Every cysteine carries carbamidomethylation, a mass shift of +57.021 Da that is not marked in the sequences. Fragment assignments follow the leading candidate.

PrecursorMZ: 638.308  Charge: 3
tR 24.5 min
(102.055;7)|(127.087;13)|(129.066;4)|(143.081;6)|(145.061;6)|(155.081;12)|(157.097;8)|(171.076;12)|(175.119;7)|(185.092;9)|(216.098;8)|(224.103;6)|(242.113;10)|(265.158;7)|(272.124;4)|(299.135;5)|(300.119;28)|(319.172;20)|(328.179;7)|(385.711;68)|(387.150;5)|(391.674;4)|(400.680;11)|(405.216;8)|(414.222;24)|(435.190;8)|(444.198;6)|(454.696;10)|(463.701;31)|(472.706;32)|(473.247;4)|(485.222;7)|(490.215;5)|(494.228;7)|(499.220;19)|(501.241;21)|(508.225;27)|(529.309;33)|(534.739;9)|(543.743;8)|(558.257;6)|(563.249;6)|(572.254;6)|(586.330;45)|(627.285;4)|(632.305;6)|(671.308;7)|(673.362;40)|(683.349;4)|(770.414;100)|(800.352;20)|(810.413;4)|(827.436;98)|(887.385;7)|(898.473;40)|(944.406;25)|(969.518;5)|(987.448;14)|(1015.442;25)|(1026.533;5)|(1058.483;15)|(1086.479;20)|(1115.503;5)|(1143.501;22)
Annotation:
175.12 y1
319.17 y3
529.31 y5
265.16 y5++
586.33 y6
673.36 y7
770.41 y8
385.71 y8++
827.44 y9
414.22 y9++
898.47 y10
969.52 y11
1026.53 y12
501.24 b5
671.31 b7
800.35 b8
400.68 b8++
887.39 b9
444.20 b9++
944.41 b10
472.71 b10++
1015.44 b11
508.23 b11++
1086.48 b12
543.74 b12++
1143.50 b13
572.25 b13++
328.18 y7-H2O++
810.41 y9-NH3
405.22 y9-H2O++
299.14 b6-NH3++
391.67 b8-H2O++
435.19 b9-H2O++
463.70 b10-H2O++
499.22 b11-H2O++
534.74 b12-H2O++
563.25 b13-H2O++
473.25 a5
987.45 a11
1058.48 a12
1115.50 a13
632.31 precursor-H2O+++
127.09 internal GP-CO
129.07 internal GA
143.08 internal AA
145.06 internal SG
155.08 internal GP
157.10 internal PS-CO
171.08 internal P[Oxidation]G
185.09 internal PS
216.10 internal SGA
224.10 internal GPS-H2O
242.11 internal GPS
272.12 internal GTP[Oxidation]
300.12 internal P[Oxidation]GE
387.15 internal P[Oxidation]GES
102.06 imm(E)
Call: GERGTP[Oxidation]GESGAAGPSGPIGSR
Estimated confidence: 70%
Close rivals: -

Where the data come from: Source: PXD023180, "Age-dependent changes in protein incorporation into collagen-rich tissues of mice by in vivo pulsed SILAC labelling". organism=Mus musculus. Recorded for this sample: treatment: pulsed SILAC heavy lysine diet. enzyme=trypsin. Peptide fragmentation: HCD.